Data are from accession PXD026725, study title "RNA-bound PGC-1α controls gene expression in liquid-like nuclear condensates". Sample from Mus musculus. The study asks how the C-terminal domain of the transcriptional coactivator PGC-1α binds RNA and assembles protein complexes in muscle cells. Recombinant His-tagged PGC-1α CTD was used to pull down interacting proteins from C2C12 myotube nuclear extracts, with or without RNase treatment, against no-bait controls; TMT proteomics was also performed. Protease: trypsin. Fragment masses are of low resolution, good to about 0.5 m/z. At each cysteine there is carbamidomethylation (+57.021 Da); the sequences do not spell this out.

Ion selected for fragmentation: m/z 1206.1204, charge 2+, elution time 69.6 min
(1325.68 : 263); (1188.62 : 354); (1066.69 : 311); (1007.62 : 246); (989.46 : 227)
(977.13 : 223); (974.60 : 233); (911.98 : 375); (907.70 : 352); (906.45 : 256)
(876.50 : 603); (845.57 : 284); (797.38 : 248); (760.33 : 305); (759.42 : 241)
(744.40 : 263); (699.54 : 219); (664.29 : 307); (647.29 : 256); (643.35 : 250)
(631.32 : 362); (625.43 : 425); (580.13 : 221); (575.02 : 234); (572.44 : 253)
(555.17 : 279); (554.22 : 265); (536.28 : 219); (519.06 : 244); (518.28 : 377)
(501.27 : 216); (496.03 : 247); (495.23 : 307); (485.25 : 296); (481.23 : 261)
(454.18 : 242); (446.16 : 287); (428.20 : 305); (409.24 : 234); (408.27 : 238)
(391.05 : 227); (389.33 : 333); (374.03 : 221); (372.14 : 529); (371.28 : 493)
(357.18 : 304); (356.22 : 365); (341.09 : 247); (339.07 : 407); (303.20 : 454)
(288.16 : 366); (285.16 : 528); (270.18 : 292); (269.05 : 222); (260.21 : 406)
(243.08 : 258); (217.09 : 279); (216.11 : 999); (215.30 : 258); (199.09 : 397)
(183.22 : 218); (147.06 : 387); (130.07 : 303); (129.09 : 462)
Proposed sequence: SQSASEAPLSQHTLETLLEEIK
Match probability: 0.99
PTMs: none; Formula: C103H171N27O39; Precursor mass error: +1.5 ppm; Intensity explained: 38%; Stretches of unproven order: S1-Q2, S5-E6, A7-Q11, T13-L14
Peak identities:
| m/z | ion |
|---|---|
| 129.09 | y1-H2O |
| 147.06 | y1 |
| 199.09 | b2-NH3 |
| 216.11 | b2 |
| 243.08 | y2-NH3 |
| 260.21 | y2 |
| 285.16 | b3-H2O |
| 303.20 | b3 |
| 356.22 | b4-H2O |
| 374.03 | b4 |
| 389.33 | y3 |
| 501.27 | y4-NH3 |
| 518.28 | y4 |
| 631.32 | y5 |
| 643.35 | b7-H2O |
| 744.40 | y6 |
| 845.57 | y7 |
| 911.98 | y16++ |
| 974.60 | y8 |
| 1188.62 | y10 |
| 1325.68 | y11 |